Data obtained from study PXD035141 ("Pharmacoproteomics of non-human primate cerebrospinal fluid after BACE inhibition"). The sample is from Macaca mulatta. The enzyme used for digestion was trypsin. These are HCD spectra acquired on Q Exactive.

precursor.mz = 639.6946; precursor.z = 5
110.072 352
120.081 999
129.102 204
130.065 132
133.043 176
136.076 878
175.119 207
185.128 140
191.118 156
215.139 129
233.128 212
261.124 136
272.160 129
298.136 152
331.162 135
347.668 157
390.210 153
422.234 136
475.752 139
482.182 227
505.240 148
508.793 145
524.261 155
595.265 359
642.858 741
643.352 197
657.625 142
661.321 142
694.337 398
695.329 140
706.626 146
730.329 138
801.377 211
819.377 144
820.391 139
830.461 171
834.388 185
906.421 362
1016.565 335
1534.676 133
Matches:
1. C(cam)SPHLVLSALM(ox)SDNHGATYAFSGTHYWR - high
Modified residues: carbamidomethylation on C1 and oxidation on M11 | Formula: C141H204N40O42S2 | Theoretical neutral mass: 3193.4498 Da | Intensity explained: 58% | Precursor neutral mass: 3193.437 Da | Residues the ladder does not order: C1-H4, L7-F21, S22-T24, Y26-W27
Peak labels: 175.119 y1; 524.261 y3; 661.321 y4; 331.162 y4^2; 906.421 y7; 834.388 y22^3; 482.182 b4; 595.265 b5; 298.136 b5^2; 694.337 b6; 347.668 b6^2; 801.377 y6-18; 133.043 a1; 185.128 int AL; 261.124 int LM(ox); 272.160 int LSA; 110.072 immonium H; 120.081 immonium F; 136.076 immonium Y